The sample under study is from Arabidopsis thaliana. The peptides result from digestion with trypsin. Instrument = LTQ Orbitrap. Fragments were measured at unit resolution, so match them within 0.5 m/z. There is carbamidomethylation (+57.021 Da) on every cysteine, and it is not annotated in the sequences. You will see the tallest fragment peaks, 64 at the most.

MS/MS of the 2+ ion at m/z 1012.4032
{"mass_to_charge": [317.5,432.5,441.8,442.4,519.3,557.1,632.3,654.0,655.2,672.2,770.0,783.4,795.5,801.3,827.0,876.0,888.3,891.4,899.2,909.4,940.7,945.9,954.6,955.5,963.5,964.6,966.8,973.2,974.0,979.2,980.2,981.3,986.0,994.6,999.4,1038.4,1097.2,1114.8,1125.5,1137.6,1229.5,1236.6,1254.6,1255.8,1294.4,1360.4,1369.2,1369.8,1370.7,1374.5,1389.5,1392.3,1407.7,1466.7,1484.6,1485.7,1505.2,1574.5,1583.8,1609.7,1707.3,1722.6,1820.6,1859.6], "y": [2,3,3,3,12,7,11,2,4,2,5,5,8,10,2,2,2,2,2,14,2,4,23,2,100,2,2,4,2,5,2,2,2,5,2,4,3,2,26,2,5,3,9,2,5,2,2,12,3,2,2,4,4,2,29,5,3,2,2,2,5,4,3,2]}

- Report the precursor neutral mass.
  The m/z less the proton mass (1.00728), all multiplied by 2, is 2022.792 Da.

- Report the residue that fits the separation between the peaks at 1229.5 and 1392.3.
  The peaks are 162.8 apart, matching tyrosine (Y) with residue mass 163.1.

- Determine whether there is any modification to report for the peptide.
  Yes, phosphorylation on S4.

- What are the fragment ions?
  y5 519.3; y6 +L 632.3; y7 +Y 795.5; y8 +N 909.4; y9 +E 1038.4; y10 +S 1125.5; y11 +E 1254.6; y12 +D 1369.8; y13 +D 1484.6; y14 +V 1583.8; b6 655.2; b8 +DE 899.2; b11 +SEN 1229.5; b12 +Y 1392.3; b16 1820.6; y11-H2O 1236.6; y13-H2O 1466.7; y14-H2O++ 783.4; b6-H3PO4 557.1; b7-H3PO4 672.2; b8-H3PO4 801.3; b9-H3PO4 888.3; b10-H2O 1097.2; b12-H3PO4 1294.4; b12-H2O 1374.5; b13-H3PO4 1407.7; b14-H2O 1574.5; b15-H3PO4 1609.7; b16-H3PO4 1722.6; b17-H2O 1859.6; precursor-H3PO4++ 963.5; y11 13C 1255.8; y12 13C 1370.7; y13 13C 1485.7

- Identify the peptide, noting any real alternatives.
    SGES[+79.9663]VDDESENYLSDLGK - 95%

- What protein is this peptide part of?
  Protein PLASTID MOVEMENT IMPAIRED 1 (PMI1, Q9C8E6), residues 504 to 521 (not unique: other genes encoding it, 2).

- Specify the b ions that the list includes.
  b6, b8, b11, b12 and b16.

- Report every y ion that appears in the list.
  y5, y6, y7, y8, y9, y10, y11, y12, y13 and y14.

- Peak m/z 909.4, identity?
  The annotation at m/z 909.4 is y8, which stands for the last 8 residues (NYLSDLGK), charge 1+.